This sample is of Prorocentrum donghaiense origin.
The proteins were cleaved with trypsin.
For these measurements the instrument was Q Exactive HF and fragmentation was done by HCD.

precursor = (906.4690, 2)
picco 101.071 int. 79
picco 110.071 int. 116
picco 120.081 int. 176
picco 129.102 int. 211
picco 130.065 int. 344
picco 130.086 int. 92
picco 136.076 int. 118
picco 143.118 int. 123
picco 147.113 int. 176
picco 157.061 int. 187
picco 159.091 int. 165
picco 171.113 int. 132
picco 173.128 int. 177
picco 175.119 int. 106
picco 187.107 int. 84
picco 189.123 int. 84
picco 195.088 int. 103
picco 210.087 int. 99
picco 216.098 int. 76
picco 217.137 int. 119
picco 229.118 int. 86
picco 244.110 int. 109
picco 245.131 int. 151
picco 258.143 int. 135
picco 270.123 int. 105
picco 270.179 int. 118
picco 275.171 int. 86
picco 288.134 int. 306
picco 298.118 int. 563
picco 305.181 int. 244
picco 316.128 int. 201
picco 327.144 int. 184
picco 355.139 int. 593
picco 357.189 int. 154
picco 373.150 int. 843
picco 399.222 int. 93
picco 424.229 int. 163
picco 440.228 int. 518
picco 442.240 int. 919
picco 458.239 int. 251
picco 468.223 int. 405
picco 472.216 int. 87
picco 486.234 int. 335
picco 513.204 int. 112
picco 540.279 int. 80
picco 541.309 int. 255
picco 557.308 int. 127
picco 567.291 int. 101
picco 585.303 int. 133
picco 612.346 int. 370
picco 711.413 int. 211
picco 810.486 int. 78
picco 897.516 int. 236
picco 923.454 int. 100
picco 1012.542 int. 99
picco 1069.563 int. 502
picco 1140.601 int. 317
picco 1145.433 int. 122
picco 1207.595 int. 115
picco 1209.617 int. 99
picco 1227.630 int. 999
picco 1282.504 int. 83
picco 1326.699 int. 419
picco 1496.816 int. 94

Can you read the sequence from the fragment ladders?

The neutral mass is 1810.923 Da for the 2+ precursor at m/z 906.4690.

y ladder from the C-terminus, baseline water + proton = 19.018:
y1 147.113: +128.095 = K
y3 305.181: +158.068 = maybe A + S, or G + T; order not shown
y4 442.240: +137.059 = H
y5 541.309: +99.069 = V
y6 612.346: +71.037 = A
y7 711.413: +99.067 = V
y8 810.486: +99.073 = V
y9 897.516: +87.030 = S
y10 1012.542: +115.026 = D
y11 1069.563: +57.021 = G
y12 1140.601: +71.038 = A
y13 1227.630: +87.029 = S
y14 1326.699: +99.069 = V
y16 1496.816: +170.117 = maybe A + V, or G + L/I; order not shown
Delta (MH+ - last y): 315.11 = maybe E + W; order not shown

b ions, from the N-terminus, starting at a proton (1.007):
b2 316.128: +315.121 = maybe E + W; order not shown
b3 373.150: +57.022 = G
b4 486.234: +113.084 = L/I
b5 585.303: +99.069 = V

These singly charged ions give only part of the sequence: [315.121 Da]GLVSAGDSVVAVH[158.068 Da]K. Leu and Ile weigh the same, so both are written L.

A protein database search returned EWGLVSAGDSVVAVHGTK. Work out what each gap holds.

315.121 = EW (calculated 315.122)
158.068 = GT (calculated 158.069)
Whole peptide: calculated 1810.921 Da, measured 1810.923.

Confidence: very strong, 99%
Peak identities:
  110.071 H immonium
  129.102 y1-18
  130.086 y1-17
  143.118 internal-GL-28
  147.113 y1
  159.091 W immonium
  171.113 internal-GL
  187.107 internal-VS
  195.088 internal-HG
  216.098 internal-SAG
  244.110 internal-WG
  258.143 internal-VSA
  270.179 internal-GLV
  288.134 a2
  298.118 b2-18
  305.181 y3
  316.128 b2
  355.139 b3-18
  373.150 b3
  424.229 y4-18
  442.240 y4
  458.239 a4
  468.223 b4-18
  486.234 b4
  541.309 y5
  557.308 a5
  567.291 b5-18
  585.303 b5
  612.346 y6
  711.413 y7
  810.486 y8
  897.516 y9
  1012.542 y10
  1069.563 y11
  1140.601 y12
  1209.617 y13-18
  1227.630 y13
  1326.699 y14
  1496.816 y16